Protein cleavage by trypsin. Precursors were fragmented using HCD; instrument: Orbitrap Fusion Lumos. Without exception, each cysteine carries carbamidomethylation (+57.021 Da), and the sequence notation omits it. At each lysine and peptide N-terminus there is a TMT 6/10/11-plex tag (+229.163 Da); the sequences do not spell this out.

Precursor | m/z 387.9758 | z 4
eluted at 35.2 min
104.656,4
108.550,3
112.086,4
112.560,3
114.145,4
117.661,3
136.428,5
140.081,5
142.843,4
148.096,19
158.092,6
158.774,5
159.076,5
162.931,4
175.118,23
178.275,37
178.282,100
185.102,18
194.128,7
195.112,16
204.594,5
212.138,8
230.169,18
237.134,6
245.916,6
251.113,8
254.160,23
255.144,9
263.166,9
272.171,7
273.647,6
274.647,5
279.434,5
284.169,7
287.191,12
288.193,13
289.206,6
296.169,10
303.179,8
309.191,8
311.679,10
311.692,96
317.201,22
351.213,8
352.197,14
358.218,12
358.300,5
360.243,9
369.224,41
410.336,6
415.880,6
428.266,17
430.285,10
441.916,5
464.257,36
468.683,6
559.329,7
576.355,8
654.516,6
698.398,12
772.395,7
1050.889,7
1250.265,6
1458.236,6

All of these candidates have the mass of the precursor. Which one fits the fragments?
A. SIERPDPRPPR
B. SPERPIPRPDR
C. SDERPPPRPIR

Best fit: A
Matched b and y ions: 10 for A, 3 for B and 3 for C.

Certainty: 0.99
What each peak is: immonium R-NH3 at 112.09; y1-NH3 at 158.09; y1 at 175.12; whole tag at 230.17; y2-H2O at 254.16; y2-NH3 at 255.14; y4(2+) at 263.17; y2 at 272.17; a1 at 289.21; y5-NH3(2+) at 303.18; y5(2+) at 311.69; b1 at 317.20; y3-H2O at 351.21; y3-NH3 at 352.20; b4(2+) at 358.22; y3 at 369.22; b2 at 430.29; b6(2+) at 464.26; b3 at 559.33; b4-NH3 at 698.40